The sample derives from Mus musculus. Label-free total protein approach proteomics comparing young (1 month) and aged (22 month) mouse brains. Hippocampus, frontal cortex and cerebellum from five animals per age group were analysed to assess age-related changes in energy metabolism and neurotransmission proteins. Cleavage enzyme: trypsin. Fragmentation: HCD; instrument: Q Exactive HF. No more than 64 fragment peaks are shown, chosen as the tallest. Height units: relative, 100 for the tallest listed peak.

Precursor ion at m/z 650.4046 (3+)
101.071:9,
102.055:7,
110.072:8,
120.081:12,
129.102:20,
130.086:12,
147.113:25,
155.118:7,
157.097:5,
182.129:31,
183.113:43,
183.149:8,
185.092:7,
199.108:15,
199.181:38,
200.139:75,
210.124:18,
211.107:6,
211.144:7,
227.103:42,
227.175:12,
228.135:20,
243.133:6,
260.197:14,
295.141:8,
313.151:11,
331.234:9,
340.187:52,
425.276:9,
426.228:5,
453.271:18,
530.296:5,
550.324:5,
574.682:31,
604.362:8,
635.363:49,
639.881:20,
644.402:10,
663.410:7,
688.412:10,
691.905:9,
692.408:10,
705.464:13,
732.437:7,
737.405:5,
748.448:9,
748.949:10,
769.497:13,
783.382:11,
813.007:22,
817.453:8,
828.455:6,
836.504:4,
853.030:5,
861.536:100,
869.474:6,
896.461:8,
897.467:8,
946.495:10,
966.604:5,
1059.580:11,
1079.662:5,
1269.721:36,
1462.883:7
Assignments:
m/z 101.07: a1
m/z 129.10: y1-H2O
m/z 130.09: y1-NH3
m/z 147.11: y1
m/z 200.14: a2
m/z 210.12: b2-H2O
m/z 211.11: b2-NH3
m/z 228.14: b2
m/z 260.20: y2
m/z 295.14: PSQ-H2O internal
m/z 313.15: PSQ internal
m/z 331.23: y3
m/z 644.40: parent-H2O^3
m/z 705.46: y13^2
m/z 769.50: y14^2
m/z 813.01: y15^2
m/z 836.50: b16-H2O^2
m/z 853.03: y16-NH3^2
m/z 861.54: y16^2
Proposed peptide: QVPSQIAVTRLIQALALK
Estimated confidence: 0.90
Lower-ranked matches: none close
PTMs: none | Theoretical neutral mass: 1948.1833 Da | Explained intensity: 38% | Bond coverage: 7 of 17 | Protein: Leucine-rich PPR motif-containing protein, mitochondrial (Lrpprc, Q6PB66) | Species: Mus musculus | Precursor neutral mass: 1948.192 Da